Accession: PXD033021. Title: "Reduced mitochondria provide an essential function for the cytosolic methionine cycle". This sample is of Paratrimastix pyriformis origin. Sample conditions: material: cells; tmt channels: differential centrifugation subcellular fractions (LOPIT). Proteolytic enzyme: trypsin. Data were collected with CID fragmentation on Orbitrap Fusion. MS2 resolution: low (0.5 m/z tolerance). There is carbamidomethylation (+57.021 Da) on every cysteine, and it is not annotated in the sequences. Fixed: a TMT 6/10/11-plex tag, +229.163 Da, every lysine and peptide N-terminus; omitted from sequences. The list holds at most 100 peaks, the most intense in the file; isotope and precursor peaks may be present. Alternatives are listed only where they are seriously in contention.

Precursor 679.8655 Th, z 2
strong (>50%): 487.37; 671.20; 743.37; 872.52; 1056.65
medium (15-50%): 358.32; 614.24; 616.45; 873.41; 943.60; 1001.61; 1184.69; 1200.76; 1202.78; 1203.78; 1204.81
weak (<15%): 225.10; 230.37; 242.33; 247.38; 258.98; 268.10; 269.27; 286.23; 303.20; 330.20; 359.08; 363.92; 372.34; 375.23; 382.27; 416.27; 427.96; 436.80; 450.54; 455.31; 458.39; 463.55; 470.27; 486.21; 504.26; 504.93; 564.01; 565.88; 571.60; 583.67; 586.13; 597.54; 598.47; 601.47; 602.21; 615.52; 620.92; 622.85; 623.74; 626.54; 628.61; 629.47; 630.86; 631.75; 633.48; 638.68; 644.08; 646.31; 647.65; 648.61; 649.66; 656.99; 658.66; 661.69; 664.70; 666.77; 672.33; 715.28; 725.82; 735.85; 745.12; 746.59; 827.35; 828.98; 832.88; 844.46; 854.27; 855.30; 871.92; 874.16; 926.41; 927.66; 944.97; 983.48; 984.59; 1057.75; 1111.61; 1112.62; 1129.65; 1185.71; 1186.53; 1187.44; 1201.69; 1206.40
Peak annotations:
m/z 671.20: precursor-H2O^2+
m/z 487.37: y4
m/z 872.52: b5
m/z 743.37: b4
m/z 1056.65: b7
m/z 943.60: b6
m/z 616.45: y5
m/z 1184.69: b8
m/z 1001.61: y8
m/z 873.41: b5 M+1
m/z 614.24: b3
m/z 358.32: b1
m/z 330.20: a1
m/z 286.23: y2-NH3
m/z 984.59: y8-NH3
m/z 486.21: b2
m/z 458.39: a2
m/z 416.27: y3
m/z 983.48: y8-H2O
m/z 1185.71: b8 M+1
m/z 303.20: y2
m/z 598.47: y5-H2O
m/z 1057.75: b7 M+1
Sequences that fit:
1) QQQEEAIQR (prob. 99%)
Formula: C53[13C]4H96N17[15N]O20; Theoretical neutral mass: 1357.7153 Da; Bonds covered: 8 of 8; From protein: Protein kinase domain-containing protein (PAPYR_8957, A0ABQ8UC94); Location: 89-97; Protein's organism: Paratrimastix pyriformis; Precursor neutral mass: 1357.716 Da